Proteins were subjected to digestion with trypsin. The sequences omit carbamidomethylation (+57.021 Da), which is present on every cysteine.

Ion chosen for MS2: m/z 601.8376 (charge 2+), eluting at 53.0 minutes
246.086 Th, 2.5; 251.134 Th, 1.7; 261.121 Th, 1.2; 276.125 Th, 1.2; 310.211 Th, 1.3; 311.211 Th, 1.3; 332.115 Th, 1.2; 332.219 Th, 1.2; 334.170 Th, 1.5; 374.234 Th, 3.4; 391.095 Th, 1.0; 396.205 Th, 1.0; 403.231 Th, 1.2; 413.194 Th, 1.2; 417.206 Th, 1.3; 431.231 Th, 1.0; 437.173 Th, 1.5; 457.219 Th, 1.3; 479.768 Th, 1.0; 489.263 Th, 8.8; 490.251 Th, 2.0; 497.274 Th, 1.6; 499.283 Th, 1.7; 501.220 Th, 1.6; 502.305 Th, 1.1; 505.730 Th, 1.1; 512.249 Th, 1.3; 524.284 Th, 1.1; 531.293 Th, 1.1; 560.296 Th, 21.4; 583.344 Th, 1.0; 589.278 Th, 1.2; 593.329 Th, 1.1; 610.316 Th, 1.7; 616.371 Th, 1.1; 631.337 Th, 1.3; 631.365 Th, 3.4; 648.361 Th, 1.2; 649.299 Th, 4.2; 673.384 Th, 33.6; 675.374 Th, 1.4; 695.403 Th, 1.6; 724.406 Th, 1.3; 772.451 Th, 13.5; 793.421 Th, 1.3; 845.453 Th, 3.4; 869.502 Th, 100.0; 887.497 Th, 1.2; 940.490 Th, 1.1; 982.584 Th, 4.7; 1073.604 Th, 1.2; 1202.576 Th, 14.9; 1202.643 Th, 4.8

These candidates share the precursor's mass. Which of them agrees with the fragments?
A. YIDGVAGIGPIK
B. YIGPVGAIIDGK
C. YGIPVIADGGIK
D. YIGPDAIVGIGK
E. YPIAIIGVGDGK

It's C: YGIPVIADGGIK.

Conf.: near certain
Fragment matches: 374.234: y4 | 489.263: y5 | 560.296: y6 | 673.384: y7 | 772.451: y8 | 869.502: y9 | 982.584: y10 | 334.170: b3 | 431.231: b4 | 403.231: a4 | 593.329: parent-NH3 2+ | 310.211: internal-IPV